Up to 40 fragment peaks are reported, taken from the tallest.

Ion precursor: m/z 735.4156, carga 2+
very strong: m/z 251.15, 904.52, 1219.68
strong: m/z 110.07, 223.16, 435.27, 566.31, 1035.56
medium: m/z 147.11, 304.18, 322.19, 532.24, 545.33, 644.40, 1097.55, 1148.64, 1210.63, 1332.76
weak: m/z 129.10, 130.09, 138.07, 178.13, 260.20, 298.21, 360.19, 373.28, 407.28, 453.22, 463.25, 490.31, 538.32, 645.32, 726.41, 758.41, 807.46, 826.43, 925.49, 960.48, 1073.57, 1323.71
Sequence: HLALMPYVGDLLK
Assignment confidence: 99%
Formula: C69H112N16O17S; Error: +3.7 ppm; Matched intensity: 95%; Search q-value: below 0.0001; Protein's organism: Cellulophaga lytica; Observed mass: 1468.817 Da; Stretches of unproven order: G9-D10
Peaks accounted for:
147.11	y1
260.20	y2
373.28	y3
545.33	y5
644.40	y6
807.46	y7
904.52	y8
1035.56	y9
1148.64	y10
1219.68	y11
1332.76	y12
251.15	b2
322.19	b3
435.27	b4
566.31	b5
826.43	b7
925.49	b8
463.25	b8^2+
1097.55	b10
1210.63	b11
1323.71	b12
129.10	y1-18
130.09	y1-17
304.18	b3-18
223.16	a2
407.28	a4
538.32	a5
726.41	precursor-18^2+
298.21	int LAL
360.19	int PYV
532.24	int PYVGD
110.07	immonium H

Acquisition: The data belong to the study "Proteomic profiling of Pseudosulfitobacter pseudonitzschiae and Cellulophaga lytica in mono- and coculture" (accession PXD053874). The study's record names Cellulophaga lytica and Pseudosulfitobacter pseudonitzschiae. Recorded for this sample: material: cells from agar colonies; medium: RMAR agar (1.2% agar). The digestion used trypsin. Fragmentation: HCD; instrument: Orbitrap Exploris 480.